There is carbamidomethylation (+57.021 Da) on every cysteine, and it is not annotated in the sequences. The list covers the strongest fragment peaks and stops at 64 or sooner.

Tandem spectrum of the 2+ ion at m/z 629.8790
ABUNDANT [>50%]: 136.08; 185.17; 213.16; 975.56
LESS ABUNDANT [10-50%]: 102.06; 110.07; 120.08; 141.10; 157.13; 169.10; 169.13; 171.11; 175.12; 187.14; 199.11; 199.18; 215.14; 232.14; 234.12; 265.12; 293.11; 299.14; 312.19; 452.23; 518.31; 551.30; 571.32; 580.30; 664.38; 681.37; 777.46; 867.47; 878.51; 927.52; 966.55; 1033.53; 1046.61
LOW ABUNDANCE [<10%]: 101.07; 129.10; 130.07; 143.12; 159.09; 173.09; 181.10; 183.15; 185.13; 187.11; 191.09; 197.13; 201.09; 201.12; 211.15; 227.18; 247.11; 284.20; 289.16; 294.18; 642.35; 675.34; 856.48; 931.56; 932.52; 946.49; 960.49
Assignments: 175.12 = y1 +R | 232.14 = y2 +G | 289.16 = y3 +G | 452.23 = y4 +Y | 551.30 = y5 +V | 664.38 = y6 +L | 777.46 = y7 +L | 878.51 = y8 +T | 975.56 = y9 +P | 1046.61 = y10 +A | 213.16 = b2 +VL | 284.20 = b3 +A | 185.17 = a2 | 141.10 = internal AP-CO | 157.13 = internal LA-CO | 169.10 = internal AP | 171.11 = internal PT-CO | 181.10 = internal PT-H2O | 185.13 = internal LA | 187.14 = internal TL-CO | 197.13 = internal TL-H2O | 199.11 = internal PT | 199.18 = internal LL-CO | 215.14 = internal TL | 227.18 = internal LL | 294.18 = internal PTL-H2O | 312.19 = internal PTL | 136.08 = imm Y
Likeliest peptide: VLAPTLLVYGGR
Estimated probability: 0.99
Alternatives: nothing close
PTMs: none | Chemical formula: C59H99N15O15 | Calculated monoisotopic mass: 1257.7445 Da | Error: -0.8 ppm | Bond coverage: 10 of 11 | Source protein: Dihydrolipoyllysine-residue acetyltransferase component of acetoin cleaving system (acoC, A0ABY3YYY2) | Location: 224-235 | Taxon: Streptomyces rimosus | Precursor neutral mass: 1257.743 Da

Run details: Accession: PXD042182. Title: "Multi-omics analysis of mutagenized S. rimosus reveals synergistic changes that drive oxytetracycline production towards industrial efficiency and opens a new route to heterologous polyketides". The material is from Streptomyces rimosus subsp. rimosus. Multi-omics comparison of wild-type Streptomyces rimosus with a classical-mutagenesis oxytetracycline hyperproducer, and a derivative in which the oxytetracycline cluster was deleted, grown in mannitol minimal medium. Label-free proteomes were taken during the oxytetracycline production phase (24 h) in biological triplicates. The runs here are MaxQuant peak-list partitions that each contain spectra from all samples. Sample details: material: cells. Proteins were subjected to digestion with trypsin. Spectra from Q Exactive HF. Note that fragments of known charge are reported as if singly charged.